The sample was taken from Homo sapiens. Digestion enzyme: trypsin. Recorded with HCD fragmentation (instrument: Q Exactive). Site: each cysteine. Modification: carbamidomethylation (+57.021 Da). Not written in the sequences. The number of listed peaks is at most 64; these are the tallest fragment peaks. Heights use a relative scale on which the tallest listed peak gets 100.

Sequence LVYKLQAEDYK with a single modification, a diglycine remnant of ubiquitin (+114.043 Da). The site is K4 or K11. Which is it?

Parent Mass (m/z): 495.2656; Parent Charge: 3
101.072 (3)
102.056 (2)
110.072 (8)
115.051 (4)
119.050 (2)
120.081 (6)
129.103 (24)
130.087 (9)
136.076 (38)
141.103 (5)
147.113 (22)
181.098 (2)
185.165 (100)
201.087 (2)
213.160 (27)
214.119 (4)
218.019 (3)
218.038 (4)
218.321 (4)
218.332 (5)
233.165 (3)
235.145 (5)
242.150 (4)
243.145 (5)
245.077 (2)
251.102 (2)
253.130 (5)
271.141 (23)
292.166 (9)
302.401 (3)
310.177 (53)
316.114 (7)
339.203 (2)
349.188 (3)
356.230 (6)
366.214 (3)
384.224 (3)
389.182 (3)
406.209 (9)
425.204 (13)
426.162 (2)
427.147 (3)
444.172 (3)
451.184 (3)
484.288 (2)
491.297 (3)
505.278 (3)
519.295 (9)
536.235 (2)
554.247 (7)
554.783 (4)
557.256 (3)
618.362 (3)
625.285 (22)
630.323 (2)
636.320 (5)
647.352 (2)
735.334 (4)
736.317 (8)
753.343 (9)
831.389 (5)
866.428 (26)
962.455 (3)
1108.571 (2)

It sits on K4: LVYK(+114.04)LQAEDYK. The observation of y1 at 147.113, y2 at 310.177 and y7 at 866.428 is consistent with K4 and inconsistent with K11.

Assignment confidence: almost certain, 99%
Annotation:
101.072	imm(Q)
102.056	imm(E)
129.103	y1-H2O
130.087	y1-NH3
136.076	imm(Y)
147.113	y1
185.165	a2
201.087	int(AE)
213.160	b2
242.150	int(LQ)
245.077	int(ED)
292.166	y2-H2O
310.177	y2
316.114	int(AED)
356.230	int(K(+114.04)L)
406.209	int(YK(+114.04))
425.204	y3
444.172	int(QAED)
484.288	int(K(+114.04)LQ)
505.278	int(VYK(+114.04))
519.295	int(YK(+114.04)L)
536.235	y4-H2O
554.247	y4
554.783	y8^2
618.362	b4
625.285	y5
636.320	y9^2
647.352	int(YK(+114.04)LQ)
735.334	y6-H2O
736.317	y6-NH3
753.343	y6
866.428	y7
1108.571	y8